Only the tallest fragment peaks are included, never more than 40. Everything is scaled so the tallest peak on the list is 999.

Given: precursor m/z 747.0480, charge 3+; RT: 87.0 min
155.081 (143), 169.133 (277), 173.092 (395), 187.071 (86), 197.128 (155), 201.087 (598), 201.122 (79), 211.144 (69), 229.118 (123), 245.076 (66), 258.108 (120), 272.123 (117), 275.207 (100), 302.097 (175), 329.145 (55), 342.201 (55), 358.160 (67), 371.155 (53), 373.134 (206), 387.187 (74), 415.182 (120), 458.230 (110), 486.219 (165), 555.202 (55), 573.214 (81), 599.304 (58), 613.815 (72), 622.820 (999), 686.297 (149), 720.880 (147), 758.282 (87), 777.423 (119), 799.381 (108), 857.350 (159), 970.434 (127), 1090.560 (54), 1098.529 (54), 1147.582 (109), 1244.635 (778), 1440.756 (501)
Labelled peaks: 275.207 = y2 +KK, 1090.560 = y9, 1147.582 = y10 +G, 1244.635 = y11 +P, 622.820 = y11++, 1440.756 = y13 +PV, 720.880 = y13++, 777.423 = y14++ +I, 201.087 = b2 +AE, 272.123 = b3 +A, 329.145 = b4 +G, 573.214 = b6 +ED, 686.297 = b7 +I, 799.381 = b8 +I, 613.815 = y11-H2O++, 555.202 = b6-H2O, 173.092 = a2, 155.081 = int(PG), 169.133 = int(PV-CO), 187.071 = int(GE), 197.128 = int(PV), 201.122 = int(DI-CO), 211.144 = int(IP), 229.118 = int(DI), 245.076 = int(ED), 258.108 = int(EAG), 302.097 = int(GED), 342.201 = int(DII), 358.160 = int(EDI), 371.155 = int(PGSE), 373.134 = int(AGED), 415.182 = int(GEDI)
Proposed sequence: AEAGEDIIPVPGSEEEEVIKK (99%)
PTMs: none | Molecular formula: C97H159N23O37 | Theoretical neutral mass: 2238.1267 Da | Precursor mass error: -2.0 ppm | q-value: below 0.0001 | Organism: Ruegeria pomeroyi | Observed mass: 2238.122 Da | Order not shown by the fragments: A1-E2, E5-D6, P9-V10, S13-I19

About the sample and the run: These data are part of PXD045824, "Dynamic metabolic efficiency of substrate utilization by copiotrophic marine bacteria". The study's record names Alteromonas macleodii and Ruegeria pomeroyi DSS-3. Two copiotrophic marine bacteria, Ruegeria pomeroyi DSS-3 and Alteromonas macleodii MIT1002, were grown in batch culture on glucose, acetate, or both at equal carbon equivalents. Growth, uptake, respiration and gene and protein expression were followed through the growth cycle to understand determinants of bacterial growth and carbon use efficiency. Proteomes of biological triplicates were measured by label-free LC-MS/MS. Recorded for this sample: strain: DSS-3; material: cells; medium: acetate. Digestion enzyme: trypsin. Mass spectrometer: Orbitrap Fusion.